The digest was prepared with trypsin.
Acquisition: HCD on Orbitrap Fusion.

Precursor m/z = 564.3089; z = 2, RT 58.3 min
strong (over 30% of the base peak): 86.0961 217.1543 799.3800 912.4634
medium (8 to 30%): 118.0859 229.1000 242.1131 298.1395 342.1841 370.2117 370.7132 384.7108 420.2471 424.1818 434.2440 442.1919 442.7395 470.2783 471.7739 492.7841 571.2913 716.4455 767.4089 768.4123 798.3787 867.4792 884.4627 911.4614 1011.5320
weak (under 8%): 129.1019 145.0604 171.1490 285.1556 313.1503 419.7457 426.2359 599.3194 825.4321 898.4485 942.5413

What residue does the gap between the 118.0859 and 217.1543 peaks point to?
A residue mass of 99.0684, that of valine (V), matches the observed gap of 99.0684.

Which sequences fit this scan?
SGPAEKPMIVV - secure

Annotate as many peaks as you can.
{"118.0859": "y1+", "217.1543": "y2+", "145.0604": "b2+", "242.1131": "b3+", "313.1503": "b4+", "442.1919": "b5+", "798.3787": "b8+", "911.4614": "b9+", "424.1818": "b5-H2O+", "285.1556": "a4+", "298.1395": "int(PAE)", "342.1841": "int(PMI)", "426.2359": "int(PAEK)", "470.2783": "int(KPMI)", "86.0961": "imm. L/I"}

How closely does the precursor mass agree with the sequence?
A theoretical m/z of 564.3101 puts the error at -2.1 ppm.

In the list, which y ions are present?
y1 and y2.